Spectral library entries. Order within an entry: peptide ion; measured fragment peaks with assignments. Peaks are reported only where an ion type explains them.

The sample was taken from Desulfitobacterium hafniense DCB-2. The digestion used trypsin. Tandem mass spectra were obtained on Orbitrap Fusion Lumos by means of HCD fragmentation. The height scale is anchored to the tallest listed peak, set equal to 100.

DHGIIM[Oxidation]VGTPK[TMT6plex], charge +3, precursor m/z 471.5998
110.072	74	immonium H
195.089	30	int HG
230.171	100	tag ion
237.169	14	y2++
253.094	48	b2
310.117	39	b3
376.278	94	y1
395.206	18	a4
423.201	41	b4
473.331	82	y2
536.286	38	b5
613.393	27	y4-H2O
683.321	19	b6
Confidence: 0.99

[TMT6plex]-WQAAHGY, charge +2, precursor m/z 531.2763
110.072	100	immonium H
136.077	8	immonium Y
181.109	4	int AH-CO
182.082	4	y1
195.089	9	int HG
209.105	4	int AH
230.172	25	tag ion
376.164	13	y3
388.257	4	a1
412.227	5	b5++
416.253	12	b1
516.317	5	a2
544.312	41	b2
587.354	13	a3
615.349	67	b3
658.392	14	a4
686.387	70	b4
Confidence: 0.95

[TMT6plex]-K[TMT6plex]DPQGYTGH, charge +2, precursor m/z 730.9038
110.072	39	immonium H
136.077	5	immonium Y
156.078	87	y1
195.089	10	y2-H2O
213.099	40	y2
226.120	7	int PQ
230.172	26	tag ion
283.142	7	int PQG
314.148	27	y3
464.290	11	b4++
492.801	20	b5++
534.233	13	y5
559.438	8	a1
574.333	16	b6++
587.432	18	b1
624.857	10	b7++
653.368	14	b8++
702.458	100	b2
759.344	35	y7
899.573	8	a4
927.569	13	b4
984.591	16	b5
1119.659	23	a6
1147.653	13	b6
1220.705	7	a7
1248.700	9	b7
Confidence: 0.99